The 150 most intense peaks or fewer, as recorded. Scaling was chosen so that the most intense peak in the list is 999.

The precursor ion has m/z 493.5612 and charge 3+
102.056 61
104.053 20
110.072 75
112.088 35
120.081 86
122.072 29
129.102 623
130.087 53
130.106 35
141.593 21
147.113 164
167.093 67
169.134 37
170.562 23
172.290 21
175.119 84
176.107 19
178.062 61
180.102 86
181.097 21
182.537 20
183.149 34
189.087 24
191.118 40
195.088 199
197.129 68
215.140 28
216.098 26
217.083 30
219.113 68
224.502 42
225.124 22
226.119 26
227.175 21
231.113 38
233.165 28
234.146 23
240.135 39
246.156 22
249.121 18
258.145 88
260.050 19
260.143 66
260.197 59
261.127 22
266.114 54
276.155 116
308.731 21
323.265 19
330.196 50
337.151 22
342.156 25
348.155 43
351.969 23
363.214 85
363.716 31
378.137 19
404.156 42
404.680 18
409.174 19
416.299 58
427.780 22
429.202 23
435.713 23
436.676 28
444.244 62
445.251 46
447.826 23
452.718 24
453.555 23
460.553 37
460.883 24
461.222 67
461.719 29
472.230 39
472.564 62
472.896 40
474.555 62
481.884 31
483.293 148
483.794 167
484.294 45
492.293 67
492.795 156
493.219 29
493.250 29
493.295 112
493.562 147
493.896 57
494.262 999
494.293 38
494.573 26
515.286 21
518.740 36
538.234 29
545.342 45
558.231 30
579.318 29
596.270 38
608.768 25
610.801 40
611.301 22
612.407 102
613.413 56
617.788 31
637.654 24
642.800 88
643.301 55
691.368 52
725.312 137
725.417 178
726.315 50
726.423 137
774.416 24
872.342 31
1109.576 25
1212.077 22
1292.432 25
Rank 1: GHFTDM[Oxidation]DNEIRK
P(correct): 0.99
Modifications: oxidation on M6
Formula: C61H95N19O22S
Theoretical neutral mass: 1477.6620 Da
Precursor mass error: -0.1 ppm
Explained intensity: 33%
Backbone bonds with an ion: 10 of 11
Observed mass: 1477.662 Da
Stretches of unproven order: I10-R11
Assigned peaks: 102.056: imm E | 104.053: imm M | 110.072: imm H | 112.088: imm R-17 | 120.081: imm F | 129.102: y1-18 | 130.087: y1-17 | 130.106: y1-18 isotope | 147.113: y1 | 167.093: a2 | 195.088: b2 | 330.196: y5^2 | 342.156: b3 | 416.299: y3 | 452.718: y7-17^2 | 461.222: y7^2 | 461.719: y7^2 isotope | 472.230: p-64^3 | 472.564: p-64^3 isotope | 472.896: p-64^3 2nd isotope | 474.555: y11^3 | 493.562: p^3 | 493.896: p^3 isotope | 518.740: y8^2 | 545.342: y4 | 558.231: b5 | 610.801: y10-64^2 | 611.301: y10-64^2 isotope | 642.800: y10^2 | 643.301: y10^2 isotope | 774.416: y6

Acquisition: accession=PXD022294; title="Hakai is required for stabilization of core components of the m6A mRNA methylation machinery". Sample source (organism): Drosophila melanogaster. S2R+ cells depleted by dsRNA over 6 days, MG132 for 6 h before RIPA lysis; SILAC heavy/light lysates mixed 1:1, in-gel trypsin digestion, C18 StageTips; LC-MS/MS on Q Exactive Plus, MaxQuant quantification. Sample conditions: strain: S2R+; material: cells; genotype: control knockdown (lacZ dsRNA). Protease: trypsin. Run on Q Exactive Plus, fragmented with HCD.